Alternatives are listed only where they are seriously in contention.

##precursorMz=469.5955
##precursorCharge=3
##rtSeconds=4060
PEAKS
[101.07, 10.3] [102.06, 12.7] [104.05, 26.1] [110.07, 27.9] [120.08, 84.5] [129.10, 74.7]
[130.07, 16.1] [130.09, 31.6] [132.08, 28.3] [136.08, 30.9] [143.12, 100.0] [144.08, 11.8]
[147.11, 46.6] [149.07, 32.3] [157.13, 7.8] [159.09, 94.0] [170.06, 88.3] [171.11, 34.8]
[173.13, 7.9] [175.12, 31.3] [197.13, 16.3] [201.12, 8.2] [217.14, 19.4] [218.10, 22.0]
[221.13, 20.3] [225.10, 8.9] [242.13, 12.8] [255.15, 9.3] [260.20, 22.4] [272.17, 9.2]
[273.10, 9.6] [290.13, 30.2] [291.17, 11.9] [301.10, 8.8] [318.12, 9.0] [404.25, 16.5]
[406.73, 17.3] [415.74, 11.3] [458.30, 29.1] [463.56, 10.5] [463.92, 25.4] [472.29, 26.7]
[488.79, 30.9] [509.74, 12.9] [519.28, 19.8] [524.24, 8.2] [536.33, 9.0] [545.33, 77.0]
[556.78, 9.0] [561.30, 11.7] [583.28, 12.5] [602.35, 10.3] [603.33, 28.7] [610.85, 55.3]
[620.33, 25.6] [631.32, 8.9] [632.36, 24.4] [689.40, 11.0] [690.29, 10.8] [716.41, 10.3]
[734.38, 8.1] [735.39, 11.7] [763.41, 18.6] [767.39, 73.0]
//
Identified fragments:
147.11  y1
260.20  y2
458.30  y4
488.79  y9^2
545.33  y10^2
610.85  y11^2
318.12  b2
129.10  y1-18
130.09  y1-17
290.13  a2
463.92  parent-17^3
104.05  immonium M
110.07  immonium H
159.09  immonium W
First choice: WMLAGRPHPTLK
Conf.: 0.99
Mods: none
Formula: C65H103N19O14S
Calculated monoisotopic mass: 1405.7653 Da
Precursor error: -0.4 ppm
Explained intensity: 35%
Cleavages seen: 6 of 11
Precursor neutral mass: 1405.765 Da

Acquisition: The study covers Homo sapiens and Mus musculus. Proteolysis: trypsin. MS instrument: Q Exactive.